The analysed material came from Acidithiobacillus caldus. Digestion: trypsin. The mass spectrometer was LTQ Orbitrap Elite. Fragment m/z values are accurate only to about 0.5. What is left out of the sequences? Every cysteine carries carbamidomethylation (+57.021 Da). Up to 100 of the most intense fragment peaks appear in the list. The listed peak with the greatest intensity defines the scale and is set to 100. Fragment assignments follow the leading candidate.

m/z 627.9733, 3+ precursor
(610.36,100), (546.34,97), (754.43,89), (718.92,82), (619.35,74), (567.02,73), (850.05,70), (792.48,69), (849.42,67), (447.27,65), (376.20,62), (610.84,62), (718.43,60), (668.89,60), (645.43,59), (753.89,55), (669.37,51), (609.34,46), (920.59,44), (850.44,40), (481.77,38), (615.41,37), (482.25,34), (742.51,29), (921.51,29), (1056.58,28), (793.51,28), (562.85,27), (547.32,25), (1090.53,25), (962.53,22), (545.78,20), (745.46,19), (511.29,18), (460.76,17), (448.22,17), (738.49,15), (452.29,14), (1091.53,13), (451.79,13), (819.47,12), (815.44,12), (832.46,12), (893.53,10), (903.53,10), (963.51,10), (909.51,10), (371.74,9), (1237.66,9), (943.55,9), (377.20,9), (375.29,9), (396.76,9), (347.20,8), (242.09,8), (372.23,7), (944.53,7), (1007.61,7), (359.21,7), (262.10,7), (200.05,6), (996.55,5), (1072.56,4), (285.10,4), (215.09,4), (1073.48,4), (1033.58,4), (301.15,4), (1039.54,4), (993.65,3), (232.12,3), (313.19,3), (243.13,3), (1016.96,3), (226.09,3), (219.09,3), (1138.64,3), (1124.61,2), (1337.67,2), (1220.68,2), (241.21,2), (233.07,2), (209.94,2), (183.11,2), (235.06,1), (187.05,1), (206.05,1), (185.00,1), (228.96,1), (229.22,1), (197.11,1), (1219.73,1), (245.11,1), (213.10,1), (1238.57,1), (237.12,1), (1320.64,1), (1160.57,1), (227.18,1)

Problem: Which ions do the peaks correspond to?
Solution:
262.10  y2
376.20  y3
447.27  y4
546.34  y5
645.43  y6
792.48  y7
396.76  y7 2+
920.59  y8
460.76  y8 2+
1033.58  y9
849.42  b7
962.53  b8
481.77  b8 2+
1090.53  b9
545.78  b9 2+
1237.66  b10
619.35  b10 2+
668.89  b11 2+
718.43  b12 2+
753.89  b13 2+
359.21  y3-NH3
903.53  y8-NH3
451.79  y8-H2O 2+
738.49  y13-H2O 2+
242.09  b2-H2O
372.23  b3-NH3
832.46  b7-NH3
1072.56  b9-H2O
610.36  b10-H2O 2+
232.12  a2
377.20  y3 M+1
448.22  y4 M+1
547.32  y5 M+1
793.51  y7 M+1
921.51  y8 M+1
963.51  b8 M+1
1091.53  b9 M+1
1238.57  b10 M+1

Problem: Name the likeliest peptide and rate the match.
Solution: QMETDPFIQFVVANDK, almost certain, 99%

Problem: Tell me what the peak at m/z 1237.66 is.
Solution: The peak at m/z 1237.66 is assigned to b10, which represents the first 10 residues (QMETDPFIQF), charge 1+.

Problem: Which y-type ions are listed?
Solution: y2, y3, y4, y5, y6, y7, y8 and y9.

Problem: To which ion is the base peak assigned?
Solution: The peak at m/z 610.36 is b10-H2O 2+: the first 10 residues (QMETDPFIQF), charge 2+ after loss of water.

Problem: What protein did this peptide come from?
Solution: 30S ribosomal protein S1 (BAE27_06585, A0A1E7YN56), residues 444 to 459.